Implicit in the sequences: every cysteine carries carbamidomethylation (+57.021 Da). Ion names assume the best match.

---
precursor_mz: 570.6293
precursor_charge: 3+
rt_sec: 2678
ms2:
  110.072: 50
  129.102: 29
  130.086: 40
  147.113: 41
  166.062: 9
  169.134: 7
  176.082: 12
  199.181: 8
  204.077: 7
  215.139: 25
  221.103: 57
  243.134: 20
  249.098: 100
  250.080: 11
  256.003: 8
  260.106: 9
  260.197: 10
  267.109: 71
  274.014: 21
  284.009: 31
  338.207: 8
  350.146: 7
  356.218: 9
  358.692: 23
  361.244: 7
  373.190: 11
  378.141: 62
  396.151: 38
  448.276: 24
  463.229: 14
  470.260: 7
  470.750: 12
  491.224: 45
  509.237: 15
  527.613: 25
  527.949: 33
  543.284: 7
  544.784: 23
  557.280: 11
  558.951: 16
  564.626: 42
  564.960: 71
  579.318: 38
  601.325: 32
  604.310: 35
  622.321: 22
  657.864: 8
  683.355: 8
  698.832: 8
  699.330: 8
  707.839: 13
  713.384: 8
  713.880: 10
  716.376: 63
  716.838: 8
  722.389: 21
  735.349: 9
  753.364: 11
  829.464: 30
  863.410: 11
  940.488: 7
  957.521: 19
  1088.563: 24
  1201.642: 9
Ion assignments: y1+ (147.113); y2+ (260.197); y3+ (361.244); y4+ (448.276); y5+ (579.318); y6+ (716.376); y6++ (358.692); y7+ (829.464); y8+ (957.521); y9+ (1088.563); y9++ (544.784); y10+ (1201.642); y10++ (601.325); y11++ (657.864); y12++ (722.389); y13+++ (527.613); b2+ (267.109); b3+ (396.151); b4+ (509.237); b5+ (622.321); b6+ (753.364); y1-H2O+ (129.102); y1-NH3+ (130.086); y8-NH3+ (940.488); y8-H2O++ (470.260); y8-NH3++ (470.750); y12-H2O++ (713.384); y12-NH3++ (713.880); b2-H2O+ (249.098); b3-H2O+ (378.141); b4-H2O+ (491.224); b5-H2O+ (604.310); b6-H2O+ (735.349); b7-H2O+ (863.410); b9-H2O++ (557.280); b12-H2O++ (716.838); parent-H2O+++ (564.626); internal TL (215.139); internal EI (243.134); internal MQ (260.106); internal EIL-H2O (338.207); internal EIL (356.218); internal LMQ (373.190); H immonium (110.072); y13+++ iso1 (527.949); parent-H2O+++ iso1 (564.960)
Assignment: EHEILMQLHMSTLK
Confidence: very strong
Modified residues: none
Formula: C74H124N20O22S2
Intensity explained: 83%
Bond coverage: 13 of 13
From protein: Translin-associated factor X-interacting protein 1 (TSNAXIP1, Q2TAA8)
Location: 288-301
Taxon: Homo sapiens
Stretches of unproven order: none

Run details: Sampled organism(s): Homo sapiens. The protein sample was treated with trypsin for digestion. The fragments were produced by HCD.